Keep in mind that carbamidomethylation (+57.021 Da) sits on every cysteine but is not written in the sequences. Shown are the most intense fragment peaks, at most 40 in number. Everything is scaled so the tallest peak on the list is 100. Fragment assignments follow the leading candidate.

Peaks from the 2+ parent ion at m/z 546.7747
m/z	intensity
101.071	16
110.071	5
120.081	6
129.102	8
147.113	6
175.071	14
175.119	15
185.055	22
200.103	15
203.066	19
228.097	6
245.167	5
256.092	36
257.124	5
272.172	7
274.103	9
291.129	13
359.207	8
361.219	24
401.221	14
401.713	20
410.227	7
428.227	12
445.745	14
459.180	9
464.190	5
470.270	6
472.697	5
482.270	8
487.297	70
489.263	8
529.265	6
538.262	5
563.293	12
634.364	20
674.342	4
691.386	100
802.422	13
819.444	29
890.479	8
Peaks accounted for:
mz,ion
147.113,y(1) +K
487.297,y(4) +PSR
634.364,y(5) +F
691.386,y(6) +G
819.444,y(7) +Q
410.227,y(7) 2+
890.479,y(8) +A
445.745,y(8) 2+
489.263,y(9) 2+ +S
203.066,b(2) +DS
274.103,b(3) +A
459.180,b(5) +QG
129.102,y(1)-H2O
470.270,y(4)-NH3
802.422,y(7)-NH3
401.221,y(7)-H2O 2+
401.713,y(7)-NH3 2+
185.055,b(2)-H2O
256.092,b(3)-H2O
175.071,a(2)
538.262,p-NH3 2+
200.103,internal-AQ
257.124,internal-AQG
101.071,imm. Q
120.081,imm. F
Call: DSAQGFPSRK
Match confidence: almost certain
Molecular formula: C46H73N15O16 | Mass error: -1.0 ppm | Matched intensity: 78% | Bond coverage: 7 of 9 | Protein match: Protein piccolo (Pclo, Q9QYX7) | Location: 1417-1426 | Species: Mus musculus | Observed mass: 1091.535 Da | Order not fixed by the main ion series: P7-R9

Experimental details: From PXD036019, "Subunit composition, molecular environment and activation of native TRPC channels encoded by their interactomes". The study's record names Mus musculus and Rattus norvegicus. The study characterises the subunit composition and interactomes of native TRPC channel complexes in rodent brain by affinity purification of solubilised plasma membrane fractions with TRPC isoform-specific antibodies, followed by LC-MS/MS. Purifications from rat and mouse brain use different detergents, and purifications from TRPC knockout mouse brains serve as specificity controls. Brain plasma membrane-enriched fractions solubilised in ComplexioLyte CL-47 or CL-91; anti-TRPC antibody affinity purification on Dynabeads; SDS-PAGE, lanes split at 50 kDa, in-gel tryptic digest; nanoLC C18, positive-mode DDA on LTQ Orbitrap XL or Q Exactive HF-X. Sample details: material: brain plasma membrane-enriched fraction; genotype: TRPC1 knockout; treatment: affinity purification with anti-TRPC1 antibodies (1A+1B); extract: solubilised in ComplexioLyte CL-91. Proteins were proteolysed with trypsin.